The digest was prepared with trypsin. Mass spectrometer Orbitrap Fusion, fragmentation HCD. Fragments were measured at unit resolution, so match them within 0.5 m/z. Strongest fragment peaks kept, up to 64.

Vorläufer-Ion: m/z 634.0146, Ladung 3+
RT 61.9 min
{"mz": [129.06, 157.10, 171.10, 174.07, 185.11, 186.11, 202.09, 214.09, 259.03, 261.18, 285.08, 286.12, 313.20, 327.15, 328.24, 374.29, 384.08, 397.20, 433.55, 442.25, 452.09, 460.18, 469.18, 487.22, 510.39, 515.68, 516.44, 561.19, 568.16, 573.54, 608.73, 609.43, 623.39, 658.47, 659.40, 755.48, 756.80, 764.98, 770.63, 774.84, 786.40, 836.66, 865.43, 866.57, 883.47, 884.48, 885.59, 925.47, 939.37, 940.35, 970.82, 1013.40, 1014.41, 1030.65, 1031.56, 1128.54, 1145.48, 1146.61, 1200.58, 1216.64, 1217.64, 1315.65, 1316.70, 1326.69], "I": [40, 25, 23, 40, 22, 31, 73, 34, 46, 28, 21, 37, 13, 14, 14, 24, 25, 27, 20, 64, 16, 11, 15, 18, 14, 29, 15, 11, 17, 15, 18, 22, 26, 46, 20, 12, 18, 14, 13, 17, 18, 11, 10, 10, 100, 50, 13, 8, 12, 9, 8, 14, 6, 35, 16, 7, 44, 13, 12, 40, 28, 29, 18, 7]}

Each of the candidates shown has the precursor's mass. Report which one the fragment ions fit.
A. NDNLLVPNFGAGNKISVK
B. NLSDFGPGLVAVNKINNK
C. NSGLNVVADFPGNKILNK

Final answer: C, NSGLNVVADFPGNKILNK.

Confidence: 99%
Fragment assignments: y2 +NK = 261.18, y3 +L = 374.29, y4 +I = 487.22, y7 +GNK = 786.40, y8 +P = 883.47, y8++ = 442.25, y9 +F = 1030.65, y9++ = 515.68, y10 +D = 1145.48, y10++ = 573.54, y11 +A = 1216.64, y11++ = 608.73, y12 +V = 1315.65, y12++ = 658.47, y14++ +NV = 764.98, y14+++ = 510.39, b2 +NS = 202.09, b3 +G = 259.03, y1-H2O = 129.06, y8-H2O = 865.43, y8-NH3 = 866.57, y10-NH3 = 1128.54, b2-NH3 = 185.11, b6-NH3 = 568.16, a2 = 174.07, b5-NH3 or y4-H2O = 469.18, y8 isotope = 884.48, y9 isotope = 1031.56, y10 isotope = 1146.61, y11 isotope = 1217.64, y12 isotope = 1316.70